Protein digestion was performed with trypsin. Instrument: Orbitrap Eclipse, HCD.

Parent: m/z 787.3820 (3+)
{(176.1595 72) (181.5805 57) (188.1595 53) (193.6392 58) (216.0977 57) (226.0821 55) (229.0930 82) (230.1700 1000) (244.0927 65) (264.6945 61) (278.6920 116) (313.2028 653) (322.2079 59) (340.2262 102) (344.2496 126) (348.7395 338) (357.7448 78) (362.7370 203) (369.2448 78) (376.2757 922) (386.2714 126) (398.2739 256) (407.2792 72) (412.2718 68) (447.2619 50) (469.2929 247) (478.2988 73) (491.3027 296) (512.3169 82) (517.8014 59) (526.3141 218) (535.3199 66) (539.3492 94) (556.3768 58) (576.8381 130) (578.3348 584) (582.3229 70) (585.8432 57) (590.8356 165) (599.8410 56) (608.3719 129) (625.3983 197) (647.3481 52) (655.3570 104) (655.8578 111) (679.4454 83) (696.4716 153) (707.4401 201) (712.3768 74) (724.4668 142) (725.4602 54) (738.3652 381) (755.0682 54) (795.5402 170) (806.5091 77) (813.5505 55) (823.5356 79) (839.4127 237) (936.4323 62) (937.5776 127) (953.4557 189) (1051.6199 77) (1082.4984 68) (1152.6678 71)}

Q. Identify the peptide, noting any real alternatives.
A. [TMT6plex]-RLGS[Phospho]VVNNEENTC[Carbamidomethyl]SDK[TMT6plex]
Probability: 0.99

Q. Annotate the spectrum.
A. {"376.28": "y(1) +K[TMT6plex]", "491.30": "y(2) +D", "578.33": "y(3) +S", "738.37": "y(4) +C[Carbamidomethyl]", "839.41": "y(5) +T", "953.46": "y(6) +N", "1082.50": "y(7) +E", "386.27": "b(1) +[TMT6plex]-R", "193.64": "b(1) 2+", "556.38": "b(3) +LG", "278.69": "b(3) 2+", "936.43": "y(6)-NH3", "539.35": "b(3)-NH3", "625.40": "b(4)-H3PO4", "313.20": "b(4)-H3PO4 2+", "724.47": "b(5)-H3PO4", "362.74": "b(5)-H3PO4 2+", "823.54": "b(6)-H3PO4", "412.27": "b(6)-H3PO4 2+", "937.58": "b(7)-H3PO4", "469.29": "b(7)-H3PO4 2+", "1051.62": "b(8)-H3PO4", "526.31": "b(8)-H3PO4 2+", "590.84": "b(9)-H3PO4 2+", "655.36": "b(10)-H3PO4 2+", "712.38": "b(11)-H3PO4 2+", "216.10": "int(NT)", "226.08": "int(NE-H2O)", "229.09": "int(NN)", "244.09": "int(NE)", "230.17": "tag ion", "655.86": "b(10)-H3PO4 2+ isotope"}

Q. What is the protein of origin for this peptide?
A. Aminopeptidase N (M1AAP, O96935), residues 128 to 143.